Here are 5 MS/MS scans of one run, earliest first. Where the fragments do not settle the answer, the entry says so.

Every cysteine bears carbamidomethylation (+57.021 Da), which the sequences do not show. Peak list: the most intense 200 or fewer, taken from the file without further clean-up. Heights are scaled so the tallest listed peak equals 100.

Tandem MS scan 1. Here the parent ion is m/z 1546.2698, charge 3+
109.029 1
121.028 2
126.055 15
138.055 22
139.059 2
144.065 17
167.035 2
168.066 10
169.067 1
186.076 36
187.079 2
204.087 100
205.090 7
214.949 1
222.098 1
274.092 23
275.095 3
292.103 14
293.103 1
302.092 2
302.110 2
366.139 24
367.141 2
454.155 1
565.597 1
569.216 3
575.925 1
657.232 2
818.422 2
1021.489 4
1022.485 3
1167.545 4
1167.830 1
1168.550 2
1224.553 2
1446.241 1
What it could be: no peptide assigned

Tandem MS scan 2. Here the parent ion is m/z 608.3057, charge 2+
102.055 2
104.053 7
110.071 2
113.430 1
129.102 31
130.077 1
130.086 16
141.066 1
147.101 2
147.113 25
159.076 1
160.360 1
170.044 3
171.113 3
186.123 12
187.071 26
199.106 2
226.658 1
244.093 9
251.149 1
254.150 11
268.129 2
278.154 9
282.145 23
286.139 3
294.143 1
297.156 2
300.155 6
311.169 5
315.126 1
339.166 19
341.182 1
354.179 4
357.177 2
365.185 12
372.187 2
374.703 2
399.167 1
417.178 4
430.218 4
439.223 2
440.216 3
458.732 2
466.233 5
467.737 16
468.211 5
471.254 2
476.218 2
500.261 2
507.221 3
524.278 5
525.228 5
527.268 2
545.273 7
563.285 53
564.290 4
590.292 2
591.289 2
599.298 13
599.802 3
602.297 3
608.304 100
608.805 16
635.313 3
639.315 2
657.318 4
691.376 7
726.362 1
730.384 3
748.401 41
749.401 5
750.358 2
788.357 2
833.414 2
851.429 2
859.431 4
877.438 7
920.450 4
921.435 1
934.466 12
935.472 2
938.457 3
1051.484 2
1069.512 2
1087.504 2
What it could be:
* [Gln->pyro-Glu]-QGLGEGKPTSMK (99%)
Ion assignments: 102.055 (Imm-E); 104.053 (Imm-M); 129.102 (y1-H2O); 130.086 (y1-NH3); 141.066 (a2); 147.113 (y1); 159.076 (internal-GE-CO); 171.113 (internal-GL); 186.123 (internal-GK); 187.071 (internal-GE); 199.106 (internal-PT); 244.093 (internal-GEG); 254.150 (a3); 268.129 (internal-PTS-H2O); 278.154 (y2); 282.145 (b3); 286.139 (internal-PTS); 300.155 (internal-LGE); 311.169 (a4); 339.166 (b4); 357.177 (internal-GLGE); 365.185 (y3); 372.187 (internal-GEGK); 374.703 (y7^2); 417.178 (internal-PTSM); 430.218 (y8-H2O^2); 439.223 (y8^2); 440.216 (a5); 458.732 (y9-H2O^2); 466.233 (y4); 467.737 (y9^2); 468.211 (b5); 507.221 (b6-H2O); 524.278 (y10^2); 525.228 (b6); 545.273 (y5-H2O); 563.285 (y5); 564.290 (y5 13C); 599.298 (prec-H2O^2); 599.802 (prec-H2O^2 13C); 608.304 (prec^2); 608.805 (prec^2 13C); 635.313 (b7-H2O); 691.376 (y6); 730.384 (y7-H2O); 748.401 (y7); 749.401 (y7 13C); 833.414 (b9-H2O); 851.429 (b9); 859.431 (y8-H2O); 877.438 (y8); 920.450 (b10-H2O); 921.435 (b10-NH3); 934.466 (y9); 935.472 (y9 13C); 938.457 (b10); 1051.484 (b11-H2O)

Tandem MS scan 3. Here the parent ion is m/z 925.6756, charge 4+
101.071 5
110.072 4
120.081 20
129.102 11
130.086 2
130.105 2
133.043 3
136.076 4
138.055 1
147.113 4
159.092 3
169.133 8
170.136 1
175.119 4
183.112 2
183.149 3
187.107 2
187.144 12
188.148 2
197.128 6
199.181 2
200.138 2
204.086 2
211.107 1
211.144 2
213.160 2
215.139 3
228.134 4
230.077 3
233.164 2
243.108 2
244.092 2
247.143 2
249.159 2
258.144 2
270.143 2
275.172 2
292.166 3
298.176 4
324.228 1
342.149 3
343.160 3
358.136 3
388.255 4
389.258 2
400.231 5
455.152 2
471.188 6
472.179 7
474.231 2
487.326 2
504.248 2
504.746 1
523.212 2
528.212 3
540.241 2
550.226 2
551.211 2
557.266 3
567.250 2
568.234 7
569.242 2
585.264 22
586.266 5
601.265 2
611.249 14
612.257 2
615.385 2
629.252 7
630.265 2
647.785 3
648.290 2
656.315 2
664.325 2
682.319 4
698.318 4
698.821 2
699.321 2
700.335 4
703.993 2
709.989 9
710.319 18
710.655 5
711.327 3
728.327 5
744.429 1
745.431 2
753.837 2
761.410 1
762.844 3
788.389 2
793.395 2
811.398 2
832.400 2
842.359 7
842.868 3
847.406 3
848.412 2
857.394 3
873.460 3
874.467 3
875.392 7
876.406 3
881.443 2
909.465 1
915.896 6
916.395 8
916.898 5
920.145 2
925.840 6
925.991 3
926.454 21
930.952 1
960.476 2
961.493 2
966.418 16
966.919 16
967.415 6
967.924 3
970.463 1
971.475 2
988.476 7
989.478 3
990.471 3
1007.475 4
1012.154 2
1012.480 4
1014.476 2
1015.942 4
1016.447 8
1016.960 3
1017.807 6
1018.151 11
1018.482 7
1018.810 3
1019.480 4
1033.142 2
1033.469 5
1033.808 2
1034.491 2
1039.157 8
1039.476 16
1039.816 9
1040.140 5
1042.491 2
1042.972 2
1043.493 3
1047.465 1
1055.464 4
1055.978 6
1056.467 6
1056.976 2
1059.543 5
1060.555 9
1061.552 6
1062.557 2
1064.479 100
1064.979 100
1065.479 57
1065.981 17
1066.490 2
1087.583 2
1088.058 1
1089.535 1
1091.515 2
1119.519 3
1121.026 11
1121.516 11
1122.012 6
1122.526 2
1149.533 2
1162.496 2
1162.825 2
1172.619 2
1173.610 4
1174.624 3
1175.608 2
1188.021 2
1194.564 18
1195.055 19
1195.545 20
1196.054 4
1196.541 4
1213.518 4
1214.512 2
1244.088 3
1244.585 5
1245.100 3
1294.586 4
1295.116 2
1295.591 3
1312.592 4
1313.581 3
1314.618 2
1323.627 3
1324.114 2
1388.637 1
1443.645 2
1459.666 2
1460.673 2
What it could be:
* INDGGQPPM[Oxidation]EGTVFLPVTFCQCVEGSCFRPAGR (99%)
Ion assignments: 101.071 (Imm-Q); 120.081 (Imm-F); 133.043 (Imm-C(cam)); 169.133 (internal-PV-CO); 170.136 (internal-PV-CO 13C); 175.119 (y1); 183.149 (internal-LP-CO); 197.128 (internal-PV); 200.138 (a2); 211.107 (b2-NH3); 211.144 (internal-LP); 228.134 (b2); 230.077 (internal-ND); 243.108 (internal-GGQ); 247.143 (internal-VF); 258.144 (internal-GTV); 298.176 (internal-PVT); 342.149 (internal-PPM[Oxidation]); 343.160 (b3); 358.136 (internal-DGGQ); 400.231 (y4); 471.188 (internal-PPM[Oxidation]E); 504.248 (y9^2); 504.746 (y9^2 13C); 528.212 (internal-PPM[Oxidation]EG); 557.266 (a6); 567.250 (b6-H2O); 568.234 (b6-NH3); 569.242 (b6-NH3 13C); 585.264 (b6); 586.266 (b6 13C); 682.319 (b7); 698.318 (y12^2); 698.821 (y12^2 13C); 699.321 (y12^2 13C2); 709.989 (y18^3); 710.319 (y18^3 13C); 710.655 (y18^3 13C2); 753.837 (y13-NH3^2); 842.359 (y14^2); 842.868 (y14^2 13C); 915.896 (y15^2); 916.395 (y15^2 13C); 916.898 (y15^2 13C2); 966.418 (y16^2); 966.919 (y16^2 13C); 967.415 (y16^2 13C2); 967.924 (y16^2 13C3); 1007.475 (y9); 1015.942 (y17^2); 1016.447 (y17^2 13C); 1039.157 (y27^3); 1055.978 (y18-NH3^2); 1064.479 (y18^2); 1064.979 (y18^2 13C); 1065.479 (y18^2 13C2); 1065.981 (y18^2 13C3); 1121.026 (y19^2); 1194.564 (y20^2); 1195.055 (y20^2 13C); 1213.518 (b12); 1214.512 (b12 13C); 1244.088 (y21^2); 1244.585 (y21^2 13C); 1294.586 (b13-H2O); 1295.591 (b13-H2O 13C); 1312.592 (b13); 1314.618 (y23-NH3^2); 1459.666 (b14); 1460.673 (b14 13C)
Likely also present: YKPIILTDDQVDQALWEEQVLQK (3+), giving 147.113 (y1); 275.172 (y2); 292.166 (b2); 388.255 (y3); 487.326 (y4); 615.385 (b5); 744.429 (y6); 1059.543 (y8)

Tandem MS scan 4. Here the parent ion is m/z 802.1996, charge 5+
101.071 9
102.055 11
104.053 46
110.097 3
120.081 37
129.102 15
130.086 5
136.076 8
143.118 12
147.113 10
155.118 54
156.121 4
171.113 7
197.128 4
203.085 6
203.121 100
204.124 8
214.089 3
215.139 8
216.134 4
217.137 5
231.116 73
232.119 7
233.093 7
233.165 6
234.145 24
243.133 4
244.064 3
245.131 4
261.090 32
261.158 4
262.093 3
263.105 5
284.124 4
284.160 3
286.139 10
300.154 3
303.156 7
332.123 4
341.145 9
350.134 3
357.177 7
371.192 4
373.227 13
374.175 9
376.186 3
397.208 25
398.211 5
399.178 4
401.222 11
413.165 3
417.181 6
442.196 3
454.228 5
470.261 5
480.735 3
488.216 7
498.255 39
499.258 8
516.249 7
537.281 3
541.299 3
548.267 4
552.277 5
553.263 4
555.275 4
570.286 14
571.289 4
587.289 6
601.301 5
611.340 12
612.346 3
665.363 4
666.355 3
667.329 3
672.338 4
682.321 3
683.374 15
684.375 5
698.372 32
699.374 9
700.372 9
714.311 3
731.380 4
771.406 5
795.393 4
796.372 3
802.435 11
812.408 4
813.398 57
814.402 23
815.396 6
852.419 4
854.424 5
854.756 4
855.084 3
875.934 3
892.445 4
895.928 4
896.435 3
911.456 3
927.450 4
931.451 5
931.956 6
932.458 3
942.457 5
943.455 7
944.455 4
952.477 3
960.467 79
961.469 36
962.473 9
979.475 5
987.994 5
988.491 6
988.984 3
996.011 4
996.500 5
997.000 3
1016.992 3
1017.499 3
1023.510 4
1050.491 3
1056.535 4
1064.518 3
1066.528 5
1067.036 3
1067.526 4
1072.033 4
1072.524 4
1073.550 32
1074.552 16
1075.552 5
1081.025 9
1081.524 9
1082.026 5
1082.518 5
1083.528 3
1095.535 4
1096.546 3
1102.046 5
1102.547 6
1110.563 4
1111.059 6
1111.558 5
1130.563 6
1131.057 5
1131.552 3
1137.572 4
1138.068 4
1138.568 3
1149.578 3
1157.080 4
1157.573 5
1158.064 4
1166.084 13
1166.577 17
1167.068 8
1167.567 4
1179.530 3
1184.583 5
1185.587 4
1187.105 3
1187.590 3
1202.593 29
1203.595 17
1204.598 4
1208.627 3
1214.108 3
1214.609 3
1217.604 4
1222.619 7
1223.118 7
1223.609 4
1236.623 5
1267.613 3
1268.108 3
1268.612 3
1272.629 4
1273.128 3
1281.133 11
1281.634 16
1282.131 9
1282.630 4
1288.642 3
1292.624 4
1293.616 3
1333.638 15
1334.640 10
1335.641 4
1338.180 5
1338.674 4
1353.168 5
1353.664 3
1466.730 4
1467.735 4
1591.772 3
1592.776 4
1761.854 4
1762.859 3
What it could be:
* VMAVDALASSHPLSSPADEIKTPDQIMELFDSITYSK (99%)
Ion assignments: 101.071 (Imm-Q); 102.055 (Imm-E); 104.053 (Imm-M); 120.081 (Imm-F); 129.102 (y1-H2O); 130.086 (y1-NH3); 136.076 (Imm-Y); 143.118 (internal-AV-CO); 147.113 (y1); 171.113 (internal-AV); 197.128 (internal-IT-H2O); 203.085 (internal-MA); 203.121 (a2); 204.124 (a2 13C); 215.139 (internal-IT); 216.134 (y2-H2O); 217.137 (internal-IM-CO); 231.116 (b2); 232.119 (b2 13C); 233.093 (internal-ME-CO); 233.165 (internal-LF-CO); 234.145 (y2); 243.133 (internal-EI); 245.131 (internal-IM); 261.090 (internal-ME); 261.158 (internal-LF); 262.093 (internal-ME 13C); 263.105 (internal-FD); 284.124 (internal-PAD); 286.139 (internal-AVD); 300.154 (internal-DAL); 332.123 (internal-FDS-H2O); 341.145 (internal-PDQ); 350.134 (internal-FDS); 357.177 (internal-DQI); 371.192 (internal-DALA); 373.227 (a4); 374.175 (internal-IME); 376.186 (internal-LFD); 397.208 (y3); 398.211 (y3 13C); 401.222 (b4); 413.165 (internal-PADE); 417.181 (internal-MAVD); 442.196 (internal-TPDQ); 454.228 (internal-PDQI); 480.735 (y8^2); 488.216 (internal-DQIM); 498.255 (y4); 499.258 (y4 13C); 516.249 (b5); 537.281 (y9^2); 587.289 (b6); 611.340 (y5); 612.346 (y5 13C); 698.372 (y6); 699.374 (y6 13C); 714.311 (internal-PDQIME); 771.406 (b8); 795.393 (y7-H2O); 796.372 (y7-NH3); 813.398 (y7); 814.402 (y7 13C); 854.424 (b25^3); 854.756 (b25^3 13C); 855.084 (b25^3 13C2); 942.457 (y8-H2O); 960.467 (y8); 961.469 (y8 13C); 962.473 (y8 13C2); 1064.518 (b11-H2O); 1073.550 (y9); 1074.552 (y9 13C); 1075.552 (y9 13C2); 1102.046 (b22-H2O^2); 1102.547 (b22-H2O^2 13C); 1111.059 (b22^2); 1111.558 (b22^2 13C); 1184.583 (y10-H2O); 1185.587 (y10-H2O 13C); 1202.593 (y10); 1203.595 (y10 13C); 1204.598 (y10 13C2); 1281.133 (b25^2); 1281.634 (b25^2 13C); 1282.131 (b25^2 13C2); 1282.630 (b25^2 13C3); 1333.638 (y11); 1334.640 (y11 13C); 1335.641 (y11 13C2); 1466.730 (b15); 1467.735 (b15 13C)

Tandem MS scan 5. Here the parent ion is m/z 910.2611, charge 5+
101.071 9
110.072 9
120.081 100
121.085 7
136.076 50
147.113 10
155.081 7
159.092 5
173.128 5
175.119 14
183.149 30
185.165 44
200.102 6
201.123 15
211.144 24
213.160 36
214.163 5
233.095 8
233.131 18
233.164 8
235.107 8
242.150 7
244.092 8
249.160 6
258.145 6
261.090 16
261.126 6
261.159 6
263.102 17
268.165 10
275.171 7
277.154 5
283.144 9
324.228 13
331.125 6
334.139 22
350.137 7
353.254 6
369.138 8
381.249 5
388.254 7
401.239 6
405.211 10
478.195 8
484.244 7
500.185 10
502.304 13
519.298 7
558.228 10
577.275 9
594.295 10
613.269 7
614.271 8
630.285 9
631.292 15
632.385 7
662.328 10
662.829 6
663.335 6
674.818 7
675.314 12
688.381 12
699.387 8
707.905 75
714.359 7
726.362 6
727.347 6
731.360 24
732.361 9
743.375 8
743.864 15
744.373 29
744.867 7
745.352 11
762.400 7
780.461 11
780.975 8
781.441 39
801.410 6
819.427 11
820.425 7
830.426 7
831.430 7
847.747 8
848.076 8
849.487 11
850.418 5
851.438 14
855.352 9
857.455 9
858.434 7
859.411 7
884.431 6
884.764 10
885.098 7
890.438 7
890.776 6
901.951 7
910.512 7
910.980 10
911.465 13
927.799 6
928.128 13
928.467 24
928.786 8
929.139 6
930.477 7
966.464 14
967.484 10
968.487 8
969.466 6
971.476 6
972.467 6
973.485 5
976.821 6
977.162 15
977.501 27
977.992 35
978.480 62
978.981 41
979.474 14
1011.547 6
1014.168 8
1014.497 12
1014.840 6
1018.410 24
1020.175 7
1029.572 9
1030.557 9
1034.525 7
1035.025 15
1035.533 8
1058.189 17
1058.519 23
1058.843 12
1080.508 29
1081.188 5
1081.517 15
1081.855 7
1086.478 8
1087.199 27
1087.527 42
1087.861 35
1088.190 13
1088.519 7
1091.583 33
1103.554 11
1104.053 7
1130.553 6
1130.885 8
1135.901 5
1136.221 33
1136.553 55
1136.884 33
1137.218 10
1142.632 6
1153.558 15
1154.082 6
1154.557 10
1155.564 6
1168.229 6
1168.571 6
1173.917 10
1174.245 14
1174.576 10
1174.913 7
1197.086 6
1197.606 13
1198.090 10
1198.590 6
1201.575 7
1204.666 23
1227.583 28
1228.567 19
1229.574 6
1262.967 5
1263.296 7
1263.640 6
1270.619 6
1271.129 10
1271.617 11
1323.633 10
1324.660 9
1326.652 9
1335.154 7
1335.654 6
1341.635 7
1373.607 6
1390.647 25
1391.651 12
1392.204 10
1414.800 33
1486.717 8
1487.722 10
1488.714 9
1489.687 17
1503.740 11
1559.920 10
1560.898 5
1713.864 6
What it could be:
* VLFDSSIGPLLFSDQFLQFSTHLPSANVYGLGEHVHQQYR (90%)
Ion assignments: 101.071 (Imm-Q); 110.072 (Imm-H); 120.081 (Imm-F); 121.085 (Imm-F 13C); 136.076 (Imm-Y); 175.119 (y1); 185.165 (a2); 213.160 (b2); 214.163 (b2 13C); 258.145 (internal-SIG); 268.165 (internal-IGP); 324.228 (internal-PLL); 331.125 (internal-SDQ); 350.137 (internal-FDS); 381.249 (internal-IGPL); 478.195 (internal-FSDQ); 484.244 (y7^2); 577.275 (y9^2); 594.295 (y4); 662.328 (y11^2); 662.829 (y11^2 13C); 663.335 (y11^2 13C2); 731.360 (y5); 732.361 (y5 13C); 743.864 (y12^2); 762.400 (b7); 801.410 (b8-H2O); 819.427 (b8); 820.425 (b8 13C); 830.426 (y6); 831.430 (y6 13C); 850.418 (y14^2); 927.799 (y24^3); 928.128 (y24^3 13C); 928.467 (y24^3 13C2); 967.484 (y7); 968.487 (y7 13C); 969.466 (y17-NH3^2); 976.821 (y25^3); 977.162 (y25^3 13C); 977.501 (y25^3 13C2); 1011.547 (b10-H2O); 1029.572 (b10); 1034.525 (y18^2); 1035.025 (y18^2 13C); 1035.533 (y18^2 13C2); 1135.901 (y29^3); 1142.632 (b11); 1153.558 (y9); 1154.557 (y9 13C); 1155.564 (y9 13C2); 1197.086 (y21^2); 1270.619 (y22^2); 1271.129 (y22^2 13C); 1323.633 (y11); 1486.717 (y12); 1487.722 (y12 13C); 1488.714 (y12 13C2)
Likely also present: FDAVSGDYYPIIYFNDYWNLQK (3+), giving 147.113 (y1); 263.102 (b2); 275.171 (y2); 334.139 (b3); 388.254 (y3); 688.381 (y5); 851.438 (y6); 855.352 (b8); 966.464 (y7); 1018.410 (b9); 1080.508 (y8); 1227.583 (y9); 1341.635 (b12); 1390.647 (y10); 1713.864 (y13)

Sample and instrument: Species of origin: Mus musculus. Protein digestion was performed with trypsin.